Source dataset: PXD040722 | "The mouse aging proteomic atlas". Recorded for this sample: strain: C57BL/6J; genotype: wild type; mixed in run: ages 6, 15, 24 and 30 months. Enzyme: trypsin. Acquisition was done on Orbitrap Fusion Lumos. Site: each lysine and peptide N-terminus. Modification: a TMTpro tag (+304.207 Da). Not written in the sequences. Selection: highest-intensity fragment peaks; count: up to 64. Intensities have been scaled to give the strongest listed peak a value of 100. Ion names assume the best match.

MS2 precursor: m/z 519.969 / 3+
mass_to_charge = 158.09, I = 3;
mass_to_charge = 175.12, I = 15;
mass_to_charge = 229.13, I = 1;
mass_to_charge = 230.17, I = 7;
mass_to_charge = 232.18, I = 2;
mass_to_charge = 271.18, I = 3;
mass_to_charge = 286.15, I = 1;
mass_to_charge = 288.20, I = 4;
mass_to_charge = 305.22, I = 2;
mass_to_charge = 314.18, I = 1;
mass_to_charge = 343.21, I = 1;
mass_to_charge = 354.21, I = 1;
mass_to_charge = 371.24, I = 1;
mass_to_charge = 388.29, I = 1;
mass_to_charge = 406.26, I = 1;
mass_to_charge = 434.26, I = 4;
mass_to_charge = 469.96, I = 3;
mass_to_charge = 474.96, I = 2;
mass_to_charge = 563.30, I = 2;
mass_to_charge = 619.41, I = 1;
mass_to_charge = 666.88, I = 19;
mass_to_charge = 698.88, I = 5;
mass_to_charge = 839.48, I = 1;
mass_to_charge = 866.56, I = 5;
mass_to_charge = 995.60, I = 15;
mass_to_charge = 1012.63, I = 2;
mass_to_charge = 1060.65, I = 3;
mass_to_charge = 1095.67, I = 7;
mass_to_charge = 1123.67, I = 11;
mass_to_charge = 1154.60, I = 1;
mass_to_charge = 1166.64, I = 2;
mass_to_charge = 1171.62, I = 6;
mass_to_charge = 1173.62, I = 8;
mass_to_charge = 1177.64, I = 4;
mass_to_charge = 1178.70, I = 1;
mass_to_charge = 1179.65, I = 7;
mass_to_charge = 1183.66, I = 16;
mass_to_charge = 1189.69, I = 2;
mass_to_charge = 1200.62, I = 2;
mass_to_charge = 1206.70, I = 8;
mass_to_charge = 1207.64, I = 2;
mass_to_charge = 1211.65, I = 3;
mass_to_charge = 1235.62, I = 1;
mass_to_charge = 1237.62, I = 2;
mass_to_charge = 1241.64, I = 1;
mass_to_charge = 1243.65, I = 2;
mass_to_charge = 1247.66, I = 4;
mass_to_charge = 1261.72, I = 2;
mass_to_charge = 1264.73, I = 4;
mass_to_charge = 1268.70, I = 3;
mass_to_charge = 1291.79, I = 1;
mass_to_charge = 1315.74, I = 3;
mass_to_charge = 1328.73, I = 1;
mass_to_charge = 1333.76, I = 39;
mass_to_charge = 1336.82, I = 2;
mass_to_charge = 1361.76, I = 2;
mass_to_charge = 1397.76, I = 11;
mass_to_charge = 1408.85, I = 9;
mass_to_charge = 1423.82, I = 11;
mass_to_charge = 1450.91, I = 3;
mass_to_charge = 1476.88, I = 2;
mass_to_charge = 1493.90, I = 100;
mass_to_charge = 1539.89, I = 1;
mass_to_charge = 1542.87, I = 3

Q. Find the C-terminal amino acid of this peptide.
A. Arginine (R).

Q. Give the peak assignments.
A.
- 175.12: y1
- 288.20: y2
- 563.30: y4
- 434.26: b1
- 866.56: b2
- 995.60: b3
- 1123.67: b4
- 158.09: y1-NH3
- 271.18: y2-NH3
- 371.24: y3-CH4SO
- 1060.65: y6-CH4SO
- 1206.70: b5-CH4SO
- 406.26: a1
- 1095.67: a4
- 305.22: cleaved tag

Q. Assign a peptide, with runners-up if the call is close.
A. EKEQM(ox)LR 0.99

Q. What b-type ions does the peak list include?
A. b1, b2, b3 and b4.